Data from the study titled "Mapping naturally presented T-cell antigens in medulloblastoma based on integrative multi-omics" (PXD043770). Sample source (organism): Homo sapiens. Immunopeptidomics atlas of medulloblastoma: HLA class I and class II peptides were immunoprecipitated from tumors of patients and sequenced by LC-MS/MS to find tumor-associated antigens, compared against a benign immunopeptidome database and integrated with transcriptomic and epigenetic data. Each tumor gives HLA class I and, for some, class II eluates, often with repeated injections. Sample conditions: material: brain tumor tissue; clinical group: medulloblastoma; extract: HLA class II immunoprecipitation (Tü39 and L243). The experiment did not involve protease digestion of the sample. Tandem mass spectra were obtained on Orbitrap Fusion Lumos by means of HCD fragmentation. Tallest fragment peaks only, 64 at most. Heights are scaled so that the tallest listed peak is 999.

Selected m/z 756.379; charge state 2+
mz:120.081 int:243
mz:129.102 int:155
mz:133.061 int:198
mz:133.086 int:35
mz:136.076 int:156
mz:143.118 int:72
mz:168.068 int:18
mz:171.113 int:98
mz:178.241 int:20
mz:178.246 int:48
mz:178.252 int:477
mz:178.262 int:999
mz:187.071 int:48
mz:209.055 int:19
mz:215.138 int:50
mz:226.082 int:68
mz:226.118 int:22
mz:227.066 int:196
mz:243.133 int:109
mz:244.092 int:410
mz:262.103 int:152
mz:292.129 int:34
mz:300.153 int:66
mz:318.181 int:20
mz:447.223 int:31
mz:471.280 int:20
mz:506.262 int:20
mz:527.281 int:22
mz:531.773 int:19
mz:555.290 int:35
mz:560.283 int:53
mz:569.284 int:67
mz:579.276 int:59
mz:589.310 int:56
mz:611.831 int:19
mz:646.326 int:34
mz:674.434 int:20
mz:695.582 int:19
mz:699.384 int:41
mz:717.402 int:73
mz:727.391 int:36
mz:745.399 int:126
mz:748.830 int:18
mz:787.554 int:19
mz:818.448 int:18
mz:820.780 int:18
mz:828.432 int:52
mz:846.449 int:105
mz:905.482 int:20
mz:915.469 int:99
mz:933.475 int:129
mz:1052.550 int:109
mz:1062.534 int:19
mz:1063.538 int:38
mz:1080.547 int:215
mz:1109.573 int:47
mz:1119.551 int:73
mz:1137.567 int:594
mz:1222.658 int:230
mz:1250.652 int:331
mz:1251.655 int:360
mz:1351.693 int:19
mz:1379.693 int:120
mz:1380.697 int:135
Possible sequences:
- EGVFRGVTSFGLEN (prob. 0.99)
Modifications: none
Chemical formula: C67H102N18O22
Calculated monoisotopic mass: 1510.7416 Da
Matched intensity: 65%
Bond coverage: 10 of 13
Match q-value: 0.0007
Measured neutral mass: 1510.743 Da
Order taken from the database: E1-G2, V3-R5
Peak labels: Imm-F at 120.081, y(1) at 133.061, internal GL-CO at 143.118, internal GL at 171.113, b(2) at 187.071, internal LE-CO at 215.138, internal LE at 243.133, y(2)-H2O at 244.092, y(2) at 262.103, internal SFG at 292.129, internal GLE at 300.153, internal FGL at 318.181, internal FGLE at 447.223, b(10)-H2O++ at 531.773, b(11)-H2O++ at 560.283, b(11)++ at 569.284, y(5) at 579.276, b(5) at 589.310, b(6) at 646.326, a(7) at 717.402, b(7)-H2O at 727.391, b(7) at 745.399, a(8) at 818.448, b(8)-H2O at 828.432, b(8) at 846.449, a(9) at 905.482, b(9)-H2O at 915.469, b(9) at 933.475, a(10) at 1052.550, b(10)-H2O at 1062.534, b(10) at 1080.547, a(11) at 1109.573, b(11)-H2O at 1119.551, b(11) at 1137.567, a(12) at 1222.658, b(12) at 1250.652, b(12) isotope at 1251.655, a(13) at 1351.693, b(13) at 1379.693, b(13) isotope at 1380.697